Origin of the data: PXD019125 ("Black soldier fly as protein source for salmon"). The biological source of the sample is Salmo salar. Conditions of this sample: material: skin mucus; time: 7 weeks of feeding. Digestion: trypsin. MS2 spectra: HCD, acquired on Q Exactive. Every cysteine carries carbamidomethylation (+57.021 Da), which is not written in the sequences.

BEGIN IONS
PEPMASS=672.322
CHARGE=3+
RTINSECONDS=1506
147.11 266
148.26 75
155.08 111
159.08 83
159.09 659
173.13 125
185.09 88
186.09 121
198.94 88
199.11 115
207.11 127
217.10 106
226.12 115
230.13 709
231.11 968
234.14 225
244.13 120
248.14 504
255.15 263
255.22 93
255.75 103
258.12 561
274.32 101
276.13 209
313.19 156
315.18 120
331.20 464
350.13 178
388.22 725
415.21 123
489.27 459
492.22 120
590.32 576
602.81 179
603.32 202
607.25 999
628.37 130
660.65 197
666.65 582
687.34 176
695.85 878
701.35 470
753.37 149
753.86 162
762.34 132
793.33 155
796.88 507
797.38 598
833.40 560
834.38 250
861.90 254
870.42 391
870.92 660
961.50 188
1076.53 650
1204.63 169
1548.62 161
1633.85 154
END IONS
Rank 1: QFFSDWKDKDQTTGPSK, 99%
Mods: none | Molecular formula: C90H131N23O30 | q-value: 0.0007 | Order not shown by the fragments: Q1-F2, D10-Q11
Peak identities: 147.11 y1, 155.08 internal-GP, 159.09 imm W, 185.09 internal-PS, 234.14 y2, 244.13 internal-KD, 248.14 a2, 258.12 b2-H2O, 276.13 b2, 313.19 y3-H2O, 315.18 internal-WK, 331.20 y3, 350.13 internal-FSD, 388.22 y4, 489.27 y5, 590.32 y6, 602.81 y11 2+, 603.32 y11 2+ isotope, 607.25 b5-H2O, 666.65 prec-NH3 3+, 687.34 y12-NH3 2+, 695.85 y12 2+, 701.35 y7-NH3, 753.37 y13 2+, 793.33 b6-H2O, 796.88 y14 2+, 797.38 y14 2+ isotope, 833.40 y8, 861.90 y15-NH3 2+, 870.42 y15 2+, 870.92 y15 2+ isotope, 961.50 y9, 1076.53 y10, 1204.63 y11